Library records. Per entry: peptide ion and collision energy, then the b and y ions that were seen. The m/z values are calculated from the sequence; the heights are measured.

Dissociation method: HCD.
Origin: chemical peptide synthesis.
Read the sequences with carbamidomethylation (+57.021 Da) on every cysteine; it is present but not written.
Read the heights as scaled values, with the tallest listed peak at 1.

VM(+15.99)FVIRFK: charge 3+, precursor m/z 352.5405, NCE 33
147.113: 0.24 <y(1)>
247.111: 0.07 <b(2)>
282.187: 0.04 <y(4) 2+>
294.181: 0.11 <y(2)>
331.721: 0.08 <y(5) 2+>
394.180: 0.13 <b(3)>
405.255: 0.04 <y(6) 2+>
450.282: 0.23 <y(3)>
563.366: 1.00 <y(4)>
662.435: 0.91 <y(5)>
809.503: 0.20 <y(6)>

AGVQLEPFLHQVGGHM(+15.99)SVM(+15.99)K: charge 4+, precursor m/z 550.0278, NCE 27
129.066: 0.04 <b(2)>
147.113: 0.03 <y(1)>
228.134: 0.24 <b(3)>
294.148: 0.03 <y(2)>
356.193: 0.07 <b(4)>
382.675: 0.01 <y(6) 2+>
414.862: 0.02 <y(11) 3+>
439.697: 0.03 <y(8) 2+>
452.557: 0.01 <y(12) 3+>
469.277: 0.04 <b(5)>
480.249: 0.03 <y(4)>
501.580: 0.02 <y(13) 3+>
533.931: 1.00 <y(14) 3+>
553.260: 0.04 <y(10) 2+>
576.945: 0.06 <y(15) 3+>
598.320: 0.03 <b(6)>
614.639: 0.17 <y(16) 3+>
621.790: 0.14 <y(11) 2+>
627.284: 0.05 <y(5)>
657.326: 0.11 <y(17) 3+>
678.332: 0.07 <y(12) 2+>
684.333: 0.04 <b(19) 3+>
690.348: 0.02 <y(18) 3+>
709.356: 0.04 <y(19) 3+>
751.866: 0.07 <y(13) 2+>
800.392: 0.66 <y(14) 2+>
864.913: 0.10 <y(15) 2+>
878.386: 0.05 <y(8)>
921.456: 0.07 <y(16) 2+>
977.454: 0.06 <y(9)>
1105.513: 0.01 <y(10)>

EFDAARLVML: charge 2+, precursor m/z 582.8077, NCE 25
132.102: 0.64 <y(1)>
263.142: 0.77 <y(2)>
277.118: 0.13 <b(2)>
451.740: 0.15 <b(8) 2+>
517.260: 0.14 <b(9) 2+>
702.433: 0.28 <y(6)>
773.470: 0.20 <y(7)>
803.405: 0.17 <b(7)>
888.497: 0.61 <y(8)>
902.473: 1.00 <b(8)>
1033.514: 0.28 <b(9)>

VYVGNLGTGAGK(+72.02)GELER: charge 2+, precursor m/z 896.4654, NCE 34
175.119: 0.14 <y(1)>
263.139: 0.36 <b(2)>
304.162: 0.04 <y(2)>
362.207: 0.03 <b(3)>
417.246: 0.07 <y(3)>
419.229: 0.02 <b(4)>
494.757: 0.01 <y(9) 2+>
533.272: 0.02 <b(5)>
546.288: 0.02 <y(4)>
603.310: 0.16 <y(5)>
630.333: 0.02 <y(12) 2+>
646.356: 0.03 <b(6)>
687.355: 0.01 <y(13) 2+>
703.377: 0.01 <b(7)>
803.426: 0.05 <y(6)>
804.425: 0.01 <b(8)>
860.447: 0.24 <y(7)>
861.446: 0.08 <b(9)>
931.484: 0.10 <y(8)>
932.484: 0.03 <b(10)>
988.506: 0.35 <y(9)>
989.505: 0.12 <b(11)>
1089.553: 0.24 <y(10)>
1146.575: 1.00 <y(11)>
1259.659: 0.22 <y(12)>
1373.702: 0.11 <y(13)>
1430.723: 0.39 <y(14)>
1529.792: 0.14 <y(15)>
1692.855: 0.01 <y(16)>

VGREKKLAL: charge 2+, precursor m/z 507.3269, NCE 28
132.102: 0.08 <y(1)>
203.139: 0.13 <y(2)>
316.223: 0.08 <y(3)>
349.719: 0.13 <b(6) 2+>
406.261: 0.47 <b(7) 2+>
441.780: 1.00 <b(8) 2+>
570.336: 0.09 <b(5)>
698.431: 0.16 <b(6)>
811.515: 0.12 <b(7)>

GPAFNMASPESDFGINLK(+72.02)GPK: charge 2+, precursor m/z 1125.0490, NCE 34
147.113: 0.34 <y(1)>
155.081: 0.55 <b(2)>
226.119: 0.83 <b(3)>
244.166: 0.37 <y(2)>
301.187: 0.87 <y(3)>
373.187: 0.12 <b(4)>
501.303: 0.63 <y(4)>
614.387: 0.40 <y(5)>
618.270: 0.13 <b(6)>
689.308: 0.10 <b(7)>
728.430: 0.58 <y(6)>
898.536: 0.35 <y(8)>
1045.604: 0.29 <y(9)>
1160.631: 0.11 <y(10)>
1473.758: 1.00 <y(13)>
1560.790: 0.28 <y(14)>
1631.828: 0.13 <y(15)>

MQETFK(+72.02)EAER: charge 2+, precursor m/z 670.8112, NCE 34
175.119: 0.61 <y(1)>
260.106: 0.40 <b(2)>
304.162: 0.07 <y(2)>
375.199: 0.20 <y(3)>
389.149: 0.11 <b(3)>
504.241: 0.21 <y(4)>
704.357: 0.36 <y(5)>
851.426: 0.30 <y(6)>
952.473: 0.48 <y(7)>
1081.516: 1.00 <y(8)>
1209.575: 0.10 <y(9)>

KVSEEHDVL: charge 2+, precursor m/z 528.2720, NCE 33
132.102: 0.02 <y(1)>
228.171: 0.03 <b(2)>
231.170: 0.05 <y(2)>
355.677: 0.09 <b(6) 2+>
413.190: 1.00 <b(7) 2+>
444.245: 0.01 <b(4)>
462.725: 0.13 <b(8) 2+>
483.256: 0.07 <y(4)>
573.288: 0.06 <b(5)>
612.299: 0.03 <y(5)>
710.347: 0.07 <b(6)>
825.374: 0.17 <b(7)>
828.373: 0.19 <y(7)>
924.442: 0.03 <b(8)>
927.442: 0.10 <y(8)>